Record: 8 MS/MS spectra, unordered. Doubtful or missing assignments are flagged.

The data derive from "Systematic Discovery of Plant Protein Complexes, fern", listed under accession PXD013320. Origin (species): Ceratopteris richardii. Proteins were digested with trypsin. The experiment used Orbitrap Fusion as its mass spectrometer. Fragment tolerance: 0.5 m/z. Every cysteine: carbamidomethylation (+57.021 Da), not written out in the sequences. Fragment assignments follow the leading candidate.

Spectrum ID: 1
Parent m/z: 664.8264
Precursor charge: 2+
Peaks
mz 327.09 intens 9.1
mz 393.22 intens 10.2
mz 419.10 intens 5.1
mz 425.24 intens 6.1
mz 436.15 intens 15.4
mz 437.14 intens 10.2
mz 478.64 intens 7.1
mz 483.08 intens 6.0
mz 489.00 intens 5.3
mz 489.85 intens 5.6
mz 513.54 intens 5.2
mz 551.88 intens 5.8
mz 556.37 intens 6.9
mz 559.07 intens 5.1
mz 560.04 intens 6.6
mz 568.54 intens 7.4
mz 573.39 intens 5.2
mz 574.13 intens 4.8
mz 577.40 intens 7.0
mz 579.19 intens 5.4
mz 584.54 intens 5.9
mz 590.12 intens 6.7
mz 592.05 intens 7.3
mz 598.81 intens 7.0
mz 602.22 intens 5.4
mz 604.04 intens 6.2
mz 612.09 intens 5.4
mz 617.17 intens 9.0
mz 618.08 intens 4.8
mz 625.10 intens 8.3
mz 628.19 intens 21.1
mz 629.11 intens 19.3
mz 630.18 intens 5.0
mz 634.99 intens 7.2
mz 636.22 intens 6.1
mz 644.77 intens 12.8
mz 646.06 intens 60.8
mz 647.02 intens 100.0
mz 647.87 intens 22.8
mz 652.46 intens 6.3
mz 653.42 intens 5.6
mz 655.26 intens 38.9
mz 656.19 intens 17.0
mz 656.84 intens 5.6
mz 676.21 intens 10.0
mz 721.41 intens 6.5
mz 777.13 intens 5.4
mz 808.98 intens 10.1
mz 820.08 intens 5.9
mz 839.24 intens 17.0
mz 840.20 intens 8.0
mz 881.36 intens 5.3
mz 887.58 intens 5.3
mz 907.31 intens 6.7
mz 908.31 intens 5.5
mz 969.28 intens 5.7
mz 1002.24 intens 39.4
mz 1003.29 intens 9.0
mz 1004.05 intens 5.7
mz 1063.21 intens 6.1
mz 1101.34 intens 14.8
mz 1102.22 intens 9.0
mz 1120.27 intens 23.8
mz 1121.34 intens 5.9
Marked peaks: none made
Candidate sequences: unassigned

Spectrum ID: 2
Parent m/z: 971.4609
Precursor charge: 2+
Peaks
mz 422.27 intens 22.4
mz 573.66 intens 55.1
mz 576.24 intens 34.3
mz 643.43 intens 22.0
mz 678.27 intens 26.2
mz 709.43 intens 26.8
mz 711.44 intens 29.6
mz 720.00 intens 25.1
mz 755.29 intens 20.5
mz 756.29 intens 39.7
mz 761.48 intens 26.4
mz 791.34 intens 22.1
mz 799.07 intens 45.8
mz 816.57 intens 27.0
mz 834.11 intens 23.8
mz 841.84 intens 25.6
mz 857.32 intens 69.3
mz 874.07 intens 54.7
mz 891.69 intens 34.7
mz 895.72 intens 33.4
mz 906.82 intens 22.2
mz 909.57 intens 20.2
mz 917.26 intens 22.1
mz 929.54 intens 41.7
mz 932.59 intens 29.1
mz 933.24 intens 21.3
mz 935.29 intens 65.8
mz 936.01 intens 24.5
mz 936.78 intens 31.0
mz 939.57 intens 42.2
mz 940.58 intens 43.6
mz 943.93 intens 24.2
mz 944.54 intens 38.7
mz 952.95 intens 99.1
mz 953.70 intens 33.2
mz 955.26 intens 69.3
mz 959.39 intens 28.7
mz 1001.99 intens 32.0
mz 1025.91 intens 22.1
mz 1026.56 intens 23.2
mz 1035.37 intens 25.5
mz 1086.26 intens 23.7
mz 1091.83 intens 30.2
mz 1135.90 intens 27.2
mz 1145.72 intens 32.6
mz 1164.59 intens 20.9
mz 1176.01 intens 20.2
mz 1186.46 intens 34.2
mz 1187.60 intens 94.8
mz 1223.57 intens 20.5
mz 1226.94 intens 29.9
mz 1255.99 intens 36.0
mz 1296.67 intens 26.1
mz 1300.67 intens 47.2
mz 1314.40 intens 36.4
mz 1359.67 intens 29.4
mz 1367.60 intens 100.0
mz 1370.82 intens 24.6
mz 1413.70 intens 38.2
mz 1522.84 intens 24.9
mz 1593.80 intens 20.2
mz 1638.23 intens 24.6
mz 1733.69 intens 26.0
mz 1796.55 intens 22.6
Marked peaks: y9 at 939.57, y16^2+ at 841.84, y11-H2O at 1164.59
Candidate sequences:
  SDGQGADEENASPVTPVIR (45%)
  something else (55%)

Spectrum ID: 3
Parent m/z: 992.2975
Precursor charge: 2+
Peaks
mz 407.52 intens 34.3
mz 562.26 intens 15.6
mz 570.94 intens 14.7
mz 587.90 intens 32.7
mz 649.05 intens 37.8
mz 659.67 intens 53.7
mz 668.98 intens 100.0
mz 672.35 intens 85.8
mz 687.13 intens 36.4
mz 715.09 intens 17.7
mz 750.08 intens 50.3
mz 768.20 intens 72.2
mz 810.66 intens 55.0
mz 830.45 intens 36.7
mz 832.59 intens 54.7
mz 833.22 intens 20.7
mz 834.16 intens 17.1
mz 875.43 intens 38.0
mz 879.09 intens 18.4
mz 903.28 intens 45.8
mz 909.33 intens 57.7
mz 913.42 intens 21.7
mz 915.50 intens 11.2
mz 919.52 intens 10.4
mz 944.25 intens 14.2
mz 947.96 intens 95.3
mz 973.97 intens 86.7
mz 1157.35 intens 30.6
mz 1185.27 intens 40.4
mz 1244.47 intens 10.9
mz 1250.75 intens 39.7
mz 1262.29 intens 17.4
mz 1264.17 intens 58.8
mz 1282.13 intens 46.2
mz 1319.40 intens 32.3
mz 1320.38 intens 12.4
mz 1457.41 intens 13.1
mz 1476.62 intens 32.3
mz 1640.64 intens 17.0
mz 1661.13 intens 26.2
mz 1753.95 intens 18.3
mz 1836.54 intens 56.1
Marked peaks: none made
Candidate sequences: unidentified

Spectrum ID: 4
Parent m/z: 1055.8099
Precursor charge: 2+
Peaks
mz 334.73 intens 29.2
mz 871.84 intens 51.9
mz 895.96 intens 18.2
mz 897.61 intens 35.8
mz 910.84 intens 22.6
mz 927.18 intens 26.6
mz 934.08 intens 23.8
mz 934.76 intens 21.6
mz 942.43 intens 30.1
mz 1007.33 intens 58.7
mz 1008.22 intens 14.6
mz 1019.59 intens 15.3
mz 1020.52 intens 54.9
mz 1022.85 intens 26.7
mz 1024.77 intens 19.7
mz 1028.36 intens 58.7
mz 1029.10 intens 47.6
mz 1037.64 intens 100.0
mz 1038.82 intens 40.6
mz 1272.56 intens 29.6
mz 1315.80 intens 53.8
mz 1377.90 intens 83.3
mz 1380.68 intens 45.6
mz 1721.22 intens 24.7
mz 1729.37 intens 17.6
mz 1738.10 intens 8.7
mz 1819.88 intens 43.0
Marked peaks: none made
Candidate sequences: none found

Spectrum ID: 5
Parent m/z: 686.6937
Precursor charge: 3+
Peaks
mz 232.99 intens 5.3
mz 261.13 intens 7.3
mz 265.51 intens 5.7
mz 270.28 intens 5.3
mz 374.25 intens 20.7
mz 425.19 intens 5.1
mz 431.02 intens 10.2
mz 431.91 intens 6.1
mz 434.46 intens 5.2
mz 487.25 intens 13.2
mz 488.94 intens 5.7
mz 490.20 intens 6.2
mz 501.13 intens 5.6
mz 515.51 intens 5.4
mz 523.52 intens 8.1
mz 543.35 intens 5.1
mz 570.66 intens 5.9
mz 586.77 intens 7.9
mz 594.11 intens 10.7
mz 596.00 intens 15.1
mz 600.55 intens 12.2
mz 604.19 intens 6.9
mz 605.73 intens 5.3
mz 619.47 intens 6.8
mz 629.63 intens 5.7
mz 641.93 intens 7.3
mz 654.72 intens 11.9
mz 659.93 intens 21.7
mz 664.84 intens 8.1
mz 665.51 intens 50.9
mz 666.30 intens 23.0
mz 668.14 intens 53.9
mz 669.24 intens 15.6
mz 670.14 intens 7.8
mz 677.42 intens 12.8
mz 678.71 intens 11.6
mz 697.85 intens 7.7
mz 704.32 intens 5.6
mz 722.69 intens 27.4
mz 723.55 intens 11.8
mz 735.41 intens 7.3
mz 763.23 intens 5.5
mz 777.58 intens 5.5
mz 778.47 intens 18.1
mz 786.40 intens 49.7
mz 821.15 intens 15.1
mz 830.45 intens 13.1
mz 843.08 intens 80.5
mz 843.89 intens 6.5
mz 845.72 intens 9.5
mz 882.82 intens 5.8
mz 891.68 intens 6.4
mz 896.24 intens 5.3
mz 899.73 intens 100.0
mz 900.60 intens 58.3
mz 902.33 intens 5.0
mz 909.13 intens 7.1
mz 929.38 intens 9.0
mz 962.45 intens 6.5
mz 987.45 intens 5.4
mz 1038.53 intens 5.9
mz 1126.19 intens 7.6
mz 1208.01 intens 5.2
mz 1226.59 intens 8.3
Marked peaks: none made
Candidate sequences: not identified

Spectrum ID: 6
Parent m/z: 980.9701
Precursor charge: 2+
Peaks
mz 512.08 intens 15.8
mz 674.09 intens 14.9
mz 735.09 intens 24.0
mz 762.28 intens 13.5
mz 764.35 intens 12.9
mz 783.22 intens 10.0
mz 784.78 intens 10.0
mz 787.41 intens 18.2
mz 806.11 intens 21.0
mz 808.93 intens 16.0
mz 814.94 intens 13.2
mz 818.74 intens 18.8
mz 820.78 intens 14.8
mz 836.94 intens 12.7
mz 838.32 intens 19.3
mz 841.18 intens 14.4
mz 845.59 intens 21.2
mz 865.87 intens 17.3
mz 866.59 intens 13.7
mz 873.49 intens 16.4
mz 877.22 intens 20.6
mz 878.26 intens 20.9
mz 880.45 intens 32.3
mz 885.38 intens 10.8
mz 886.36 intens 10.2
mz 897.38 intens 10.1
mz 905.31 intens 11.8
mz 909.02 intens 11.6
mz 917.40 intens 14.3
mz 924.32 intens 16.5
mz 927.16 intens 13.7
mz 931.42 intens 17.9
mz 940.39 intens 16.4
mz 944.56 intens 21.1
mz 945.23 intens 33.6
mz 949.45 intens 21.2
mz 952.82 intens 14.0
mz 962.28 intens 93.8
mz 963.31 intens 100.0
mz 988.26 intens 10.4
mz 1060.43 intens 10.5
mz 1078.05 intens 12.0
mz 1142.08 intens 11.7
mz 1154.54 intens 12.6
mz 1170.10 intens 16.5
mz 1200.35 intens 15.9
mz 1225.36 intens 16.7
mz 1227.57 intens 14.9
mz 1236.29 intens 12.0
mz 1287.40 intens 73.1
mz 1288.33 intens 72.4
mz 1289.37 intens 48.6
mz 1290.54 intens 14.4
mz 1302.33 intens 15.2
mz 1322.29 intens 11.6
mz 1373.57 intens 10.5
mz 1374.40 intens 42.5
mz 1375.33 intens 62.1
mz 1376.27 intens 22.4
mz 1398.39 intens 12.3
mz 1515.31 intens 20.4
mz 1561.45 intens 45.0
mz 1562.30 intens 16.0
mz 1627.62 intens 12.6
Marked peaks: none made
Candidate sequences: unknown

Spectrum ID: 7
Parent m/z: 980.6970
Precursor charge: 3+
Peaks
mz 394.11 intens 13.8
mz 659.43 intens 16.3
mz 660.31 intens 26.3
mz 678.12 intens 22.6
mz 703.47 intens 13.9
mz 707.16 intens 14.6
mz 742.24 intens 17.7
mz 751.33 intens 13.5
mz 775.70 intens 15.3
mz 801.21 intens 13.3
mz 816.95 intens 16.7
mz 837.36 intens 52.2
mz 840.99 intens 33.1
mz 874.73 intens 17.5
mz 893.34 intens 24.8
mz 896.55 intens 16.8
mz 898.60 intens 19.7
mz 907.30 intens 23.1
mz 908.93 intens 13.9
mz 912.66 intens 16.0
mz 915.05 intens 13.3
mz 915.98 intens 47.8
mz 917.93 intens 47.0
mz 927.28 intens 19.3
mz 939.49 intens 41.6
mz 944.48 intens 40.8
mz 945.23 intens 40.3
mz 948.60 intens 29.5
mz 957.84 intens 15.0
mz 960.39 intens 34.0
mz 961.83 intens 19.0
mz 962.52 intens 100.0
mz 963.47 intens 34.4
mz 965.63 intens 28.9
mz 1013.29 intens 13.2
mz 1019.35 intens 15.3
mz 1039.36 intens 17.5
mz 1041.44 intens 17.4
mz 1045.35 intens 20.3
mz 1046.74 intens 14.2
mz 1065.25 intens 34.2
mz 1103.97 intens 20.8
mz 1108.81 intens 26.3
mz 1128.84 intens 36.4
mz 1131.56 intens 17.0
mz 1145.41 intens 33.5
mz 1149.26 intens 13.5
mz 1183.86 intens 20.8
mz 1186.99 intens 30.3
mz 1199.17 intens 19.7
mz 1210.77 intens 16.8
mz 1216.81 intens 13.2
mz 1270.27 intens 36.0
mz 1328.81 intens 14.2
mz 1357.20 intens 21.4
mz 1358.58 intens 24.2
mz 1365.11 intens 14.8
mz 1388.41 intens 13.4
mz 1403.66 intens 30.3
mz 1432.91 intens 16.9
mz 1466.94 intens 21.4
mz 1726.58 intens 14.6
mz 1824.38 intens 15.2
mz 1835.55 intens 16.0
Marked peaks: none made
Candidate sequences: no peptide assigned

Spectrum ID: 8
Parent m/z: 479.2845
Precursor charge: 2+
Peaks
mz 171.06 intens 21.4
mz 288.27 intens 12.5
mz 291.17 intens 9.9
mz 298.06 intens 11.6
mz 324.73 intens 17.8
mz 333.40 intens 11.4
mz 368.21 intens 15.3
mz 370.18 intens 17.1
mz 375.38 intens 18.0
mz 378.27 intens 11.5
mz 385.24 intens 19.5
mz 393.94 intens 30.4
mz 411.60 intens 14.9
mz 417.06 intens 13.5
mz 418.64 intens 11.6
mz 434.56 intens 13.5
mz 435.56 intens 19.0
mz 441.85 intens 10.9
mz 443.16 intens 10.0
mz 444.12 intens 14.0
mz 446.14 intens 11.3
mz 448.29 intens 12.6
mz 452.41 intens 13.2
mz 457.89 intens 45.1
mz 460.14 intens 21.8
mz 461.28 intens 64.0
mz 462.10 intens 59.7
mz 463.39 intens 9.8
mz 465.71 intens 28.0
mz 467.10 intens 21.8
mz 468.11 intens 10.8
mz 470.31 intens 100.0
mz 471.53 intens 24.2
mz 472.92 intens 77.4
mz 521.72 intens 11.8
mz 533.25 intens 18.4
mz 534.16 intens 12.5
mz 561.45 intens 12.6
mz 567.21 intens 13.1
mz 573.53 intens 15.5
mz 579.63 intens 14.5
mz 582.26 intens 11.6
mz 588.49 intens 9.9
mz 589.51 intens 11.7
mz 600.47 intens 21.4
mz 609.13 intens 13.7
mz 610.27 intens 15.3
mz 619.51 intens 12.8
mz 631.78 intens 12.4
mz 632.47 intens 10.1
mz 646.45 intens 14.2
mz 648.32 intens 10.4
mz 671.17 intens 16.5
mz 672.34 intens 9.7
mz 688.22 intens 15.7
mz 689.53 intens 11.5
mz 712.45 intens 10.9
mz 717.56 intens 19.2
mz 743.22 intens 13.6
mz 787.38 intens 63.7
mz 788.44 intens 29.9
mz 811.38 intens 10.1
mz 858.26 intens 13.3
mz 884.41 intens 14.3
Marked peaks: y6 at 688.22, y7 at 787.38, y7^2+ at 393.94, y8 at 858.26, b2 at 171.06, b4 at 385.24, b8 at 811.38, precursor-H2O^2+ at 470.31, y7 isotope at 788.44
Candidate sequences:
  VAVDDVVLK (90%)